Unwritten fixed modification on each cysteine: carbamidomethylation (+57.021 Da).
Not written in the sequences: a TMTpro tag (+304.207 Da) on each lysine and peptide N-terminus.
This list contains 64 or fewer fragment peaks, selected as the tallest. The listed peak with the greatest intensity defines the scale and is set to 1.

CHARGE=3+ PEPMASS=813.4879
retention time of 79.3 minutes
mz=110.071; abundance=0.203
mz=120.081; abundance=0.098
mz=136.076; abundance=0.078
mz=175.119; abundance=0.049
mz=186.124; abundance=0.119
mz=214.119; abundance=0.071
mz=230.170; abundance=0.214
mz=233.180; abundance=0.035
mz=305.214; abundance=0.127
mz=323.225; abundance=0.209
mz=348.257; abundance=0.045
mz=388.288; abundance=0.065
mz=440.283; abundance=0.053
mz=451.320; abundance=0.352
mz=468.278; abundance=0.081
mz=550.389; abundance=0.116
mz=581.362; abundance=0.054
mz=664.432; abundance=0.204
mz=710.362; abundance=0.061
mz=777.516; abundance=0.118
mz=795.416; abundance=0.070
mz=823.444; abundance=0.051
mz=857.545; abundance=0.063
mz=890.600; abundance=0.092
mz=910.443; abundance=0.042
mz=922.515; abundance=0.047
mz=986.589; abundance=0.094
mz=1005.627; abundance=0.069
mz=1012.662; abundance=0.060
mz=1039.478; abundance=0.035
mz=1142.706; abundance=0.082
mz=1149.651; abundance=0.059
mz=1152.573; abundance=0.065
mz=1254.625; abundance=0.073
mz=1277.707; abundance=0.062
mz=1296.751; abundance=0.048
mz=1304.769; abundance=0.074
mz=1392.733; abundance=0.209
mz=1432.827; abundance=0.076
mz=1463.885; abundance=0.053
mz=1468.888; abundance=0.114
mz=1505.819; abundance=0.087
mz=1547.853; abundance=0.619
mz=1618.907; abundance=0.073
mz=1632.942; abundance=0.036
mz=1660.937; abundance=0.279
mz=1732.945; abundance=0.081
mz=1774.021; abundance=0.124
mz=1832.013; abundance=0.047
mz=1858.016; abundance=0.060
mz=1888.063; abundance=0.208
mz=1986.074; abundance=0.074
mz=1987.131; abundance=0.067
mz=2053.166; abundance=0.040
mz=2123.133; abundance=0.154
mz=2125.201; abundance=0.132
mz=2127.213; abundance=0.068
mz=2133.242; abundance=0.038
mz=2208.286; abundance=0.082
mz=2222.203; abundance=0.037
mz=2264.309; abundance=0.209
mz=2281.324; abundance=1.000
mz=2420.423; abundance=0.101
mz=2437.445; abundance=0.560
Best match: YLKEYQDLLNVK
Probability: 0.99
Molecular formula: C95[13C]21H187N19[15N]6O30 | Calculated mass: 2437.4402 Da | Precursor mass error: +0.7 ppm | Share of listed intensity explained: 18% | From protein: Neurofilament light polypeptide (Nefl, P19527) | Residues: 369-380 | Protein's organism: Rattus norvegicus | Order not shown by the fragments: K3-E4, Y5-Q6
Marked peaks:
451.320  y1
664.432  y3
305.214  cleaved tag
777.516  y4
550.389  y2
890.600  y5
1142.706  b4
468.278  b1
136.076  imm. Y
1005.627  y6
581.362  b2
440.283  a1
1296.751  y8

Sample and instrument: Sampled organism(s): Rattus norvegicus. Conditions of this sample: material: hippocampus; time: young adult (8 weeks old at start); tmt mix: ethanol gavage and water gavage rats; fraction: 14. The digesting enzyme was trypsin. The experiment used Q Exactive HF as its mass spectrometer.